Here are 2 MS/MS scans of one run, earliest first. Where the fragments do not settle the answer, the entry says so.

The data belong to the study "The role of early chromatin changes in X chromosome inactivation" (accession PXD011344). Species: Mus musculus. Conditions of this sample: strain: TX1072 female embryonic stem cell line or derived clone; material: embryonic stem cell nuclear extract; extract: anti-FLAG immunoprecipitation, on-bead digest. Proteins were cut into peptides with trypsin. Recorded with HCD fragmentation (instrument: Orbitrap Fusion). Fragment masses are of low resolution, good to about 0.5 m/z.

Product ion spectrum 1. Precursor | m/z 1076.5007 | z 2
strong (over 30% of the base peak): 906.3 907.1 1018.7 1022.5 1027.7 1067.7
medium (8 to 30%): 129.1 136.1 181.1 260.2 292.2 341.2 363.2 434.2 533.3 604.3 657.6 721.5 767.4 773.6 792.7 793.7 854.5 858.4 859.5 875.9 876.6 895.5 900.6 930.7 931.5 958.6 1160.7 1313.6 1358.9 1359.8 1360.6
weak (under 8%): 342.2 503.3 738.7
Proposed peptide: YQAAVSKQSS[Phospho]PASYTNELK
Confidence: 75%
Other contenders: YQAAVSKQS[Phospho]SPASYTNELK (confidence 20%)
Same sequence; the site is what is uncertain.
Fragment matches under the best match: 129.1: y1-H2O; 260.2: y2; 292.2: b2; 363.2: b3; 434.2: b4; 503.3: y4; 533.3: b5; 604.3: y5; 767.4: y6; 854.5: y7; 858.4: b8-H2O; 876.6: b8; 895.5: y16++; 1022.5: y9; 1027.7: precursor-H3PO4++; 1067.7: precursor-H2O++

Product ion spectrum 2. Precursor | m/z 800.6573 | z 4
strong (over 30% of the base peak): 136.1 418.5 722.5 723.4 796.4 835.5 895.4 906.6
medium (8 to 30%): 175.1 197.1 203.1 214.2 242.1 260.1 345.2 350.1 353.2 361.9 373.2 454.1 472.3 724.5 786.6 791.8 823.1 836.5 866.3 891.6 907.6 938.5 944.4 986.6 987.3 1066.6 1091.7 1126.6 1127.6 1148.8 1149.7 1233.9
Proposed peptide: TTGIVMDSGDGVTHTVPIYEGYALPH[Oxidation]AILR
Confidence: 25%
Other contenders: TTGIVMDSGDGVTHTVPIYEGYALP[Oxidation]HAILR (confidence 10%)
Same sequence; the site is what is uncertain.
Fragment matches under the best match: 136.1: Y immonium; 175.1: y1 or a2; 203.1: b2; 242.1: b3-H2O; 260.1: b3; 345.2: a4; 361.9: y6++; 373.2: b4; 418.5: y7++; 472.3: y4 or b5; 722.5: y6; 723.4: y6 13C; 786.6: b16++; 796.4: precursor-H2O++++; 835.5: y7; 836.5: y7 13C; 891.6: b18++; 906.6: y8; 907.6: y8 13C; 1126.6: y10; 1127.6: y10 13C